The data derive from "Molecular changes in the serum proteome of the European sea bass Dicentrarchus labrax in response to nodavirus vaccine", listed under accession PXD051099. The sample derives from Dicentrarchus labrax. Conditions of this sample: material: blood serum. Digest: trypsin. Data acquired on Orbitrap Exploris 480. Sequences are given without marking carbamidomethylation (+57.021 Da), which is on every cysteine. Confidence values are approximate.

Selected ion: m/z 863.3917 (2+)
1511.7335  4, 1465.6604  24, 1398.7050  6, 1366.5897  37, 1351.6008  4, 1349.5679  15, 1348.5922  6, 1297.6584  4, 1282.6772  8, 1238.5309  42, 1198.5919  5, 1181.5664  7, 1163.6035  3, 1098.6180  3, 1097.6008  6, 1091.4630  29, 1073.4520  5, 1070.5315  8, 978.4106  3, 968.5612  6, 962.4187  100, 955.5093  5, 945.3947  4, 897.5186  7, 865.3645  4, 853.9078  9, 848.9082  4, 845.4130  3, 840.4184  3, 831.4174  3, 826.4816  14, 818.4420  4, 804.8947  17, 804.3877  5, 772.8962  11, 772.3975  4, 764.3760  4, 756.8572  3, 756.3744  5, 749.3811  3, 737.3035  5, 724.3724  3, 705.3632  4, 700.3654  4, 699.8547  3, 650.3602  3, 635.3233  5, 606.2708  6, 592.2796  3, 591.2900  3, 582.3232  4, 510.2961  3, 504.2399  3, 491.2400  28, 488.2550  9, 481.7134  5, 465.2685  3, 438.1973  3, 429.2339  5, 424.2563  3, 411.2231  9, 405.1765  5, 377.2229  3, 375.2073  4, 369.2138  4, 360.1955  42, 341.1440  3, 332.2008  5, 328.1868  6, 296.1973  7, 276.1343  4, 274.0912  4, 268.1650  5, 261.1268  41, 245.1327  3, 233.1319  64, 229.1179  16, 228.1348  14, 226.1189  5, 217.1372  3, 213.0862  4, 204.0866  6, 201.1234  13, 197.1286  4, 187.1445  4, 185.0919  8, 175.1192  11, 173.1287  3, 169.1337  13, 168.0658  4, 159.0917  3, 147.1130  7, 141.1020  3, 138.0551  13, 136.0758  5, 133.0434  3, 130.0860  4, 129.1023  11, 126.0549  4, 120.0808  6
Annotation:
- y8, 962.4187
- a2, 233.1319
- y10, 1238.5309
- b3, 360.1955
- b2, 261.1268
- y11, 1366.5897
- y9, 1091.4630
- y4, 491.2400
- y12, 1465.6604
- y11-NH3, 1349.5679
- VQ internal, 228.1348
- y1, 175.1192
- b4, 488.2550
- b3-CH4SO, 296.1973
- y5, 606.2708
- immonium F, 120.0808
- y9-H2O, 1073.4520
- y6, 737.3035
- y8²⁺, 481.7134
- a3, 332.2008
- b5, 635.3233
- QFE internal, 405.1765
- PQ internal, 226.1189
- b6-CH4SO, 700.3654
- b2-CH4SO, 197.1286
- y8-NH3, 945.3947
- QF internal, 276.1343
- y7, 865.3645
- immonium C(cam), 133.0434
- b4-CH4SO, 424.2563
Putative peptide: M(ox)IVQFEPQMDGCVR (0.99)
Monoisotopic mass: 1724.7684 Da
Precursor error: +0.2 ppm
Bond coverage: 10 of 13
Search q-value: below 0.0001
From protein: Sex hormone-binding globulin (shbg, Q5MNV9)
Protein's organism: Dicentrarchus labrax